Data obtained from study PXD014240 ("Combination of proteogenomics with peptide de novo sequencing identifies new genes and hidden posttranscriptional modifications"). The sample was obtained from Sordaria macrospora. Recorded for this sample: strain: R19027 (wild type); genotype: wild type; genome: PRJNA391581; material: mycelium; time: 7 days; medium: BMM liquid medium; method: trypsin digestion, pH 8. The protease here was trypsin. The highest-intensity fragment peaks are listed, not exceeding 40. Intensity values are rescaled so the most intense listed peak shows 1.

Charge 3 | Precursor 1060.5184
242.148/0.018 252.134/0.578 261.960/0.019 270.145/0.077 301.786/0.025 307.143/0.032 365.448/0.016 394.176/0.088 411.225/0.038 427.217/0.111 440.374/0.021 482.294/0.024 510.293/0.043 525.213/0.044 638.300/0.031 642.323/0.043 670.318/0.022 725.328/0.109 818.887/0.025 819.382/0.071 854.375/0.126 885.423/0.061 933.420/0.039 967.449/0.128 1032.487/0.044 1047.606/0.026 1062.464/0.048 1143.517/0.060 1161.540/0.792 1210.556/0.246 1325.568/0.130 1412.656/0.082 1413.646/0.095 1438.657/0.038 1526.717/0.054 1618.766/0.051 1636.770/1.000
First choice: VPAELSSSNFEPATIPTLDGWIESLMSC(cam)K
Conf.: 0.99
Next best: none close
PTMs: carbamidomethylation on C28; Theoretical neutral mass: 3178.5203 Da; Mass error: +4.1 ppm; Backbone bonds with an ion: 15 of 28; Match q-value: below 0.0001; From protein: Serine/threonine-protein phosphatase (SMACR_04756, A0A8S9A0V7); Protein positions: 11-39; Protein's organism: Sordaria macrospora
Ion assignments:
- y2 +C(cam)K, 307.143
- y3 +S, 394.176
- y4 +M, 525.213
- y5 +L, 638.300
- y6 +S, 725.328
- y7 +E, 854.375
- y8 +I, 967.449
- y10 +GW, 1210.556
- y11 +D, 1325.568
- y12 +L, 1438.657
- y14 +PT, 1636.770
- y14(2+), 818.887
- b5, 510.293
- b9, 885.423
- b10 +F, 1032.487
- b11 +E, 1161.540
- y14-H2O, 1618.766
- b11-H2O, 1143.517
- b14-H2O, 1412.656
- b14-NH3, 1413.646
- b15-NH3, 1526.717
- a5, 482.294
- internal PAT-H2O, 252.134
- internal PAT, 270.145
- internal PAEL, 411.225
- internal PTLD, 427.217
- internal PTLDGW, 670.318